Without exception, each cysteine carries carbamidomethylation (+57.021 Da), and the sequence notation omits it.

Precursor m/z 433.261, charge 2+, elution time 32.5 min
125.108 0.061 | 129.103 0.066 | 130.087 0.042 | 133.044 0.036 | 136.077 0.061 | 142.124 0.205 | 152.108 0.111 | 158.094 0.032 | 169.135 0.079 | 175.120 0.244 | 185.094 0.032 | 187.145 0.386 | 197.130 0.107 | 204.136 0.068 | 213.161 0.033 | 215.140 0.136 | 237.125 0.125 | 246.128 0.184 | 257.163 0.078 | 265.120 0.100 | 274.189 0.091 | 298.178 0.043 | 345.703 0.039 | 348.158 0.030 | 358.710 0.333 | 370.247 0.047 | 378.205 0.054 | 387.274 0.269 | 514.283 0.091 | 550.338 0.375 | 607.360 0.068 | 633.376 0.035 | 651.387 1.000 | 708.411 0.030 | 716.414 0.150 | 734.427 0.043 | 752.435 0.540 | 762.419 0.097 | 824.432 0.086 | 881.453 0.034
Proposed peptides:
1) LTTYIVR: almost certain, 99%
Molecular formula: C40H68N10O11
Intensity explained: 67%
Bonds covered: 6 of 6
Observed mass: 864.507 Da
Cleavage: one end was not made by the enzyme
Assignments:
mz,ion
651.387,y5+
752.435,y6+
187.145,a2+
550.338,y4+
387.274,y3+
175.120,y1+
215.140,b2+
237.125,int TY-CO
197.130,b2-H2O+
265.120,int TY
274.189,y2+
257.163,y2-NH3+
136.077,imm(Y)
378.205,int TYI
370.247,y3-NH3+
298.178,b3-H2O+
734.427,y6-H2O+
633.376,y5-H2O+
213.161,int IV
158.094,y1-NH3+

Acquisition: Proteins were cut into peptides with trypsin. Acquisition: HCD on Orbitrap Exploris 480.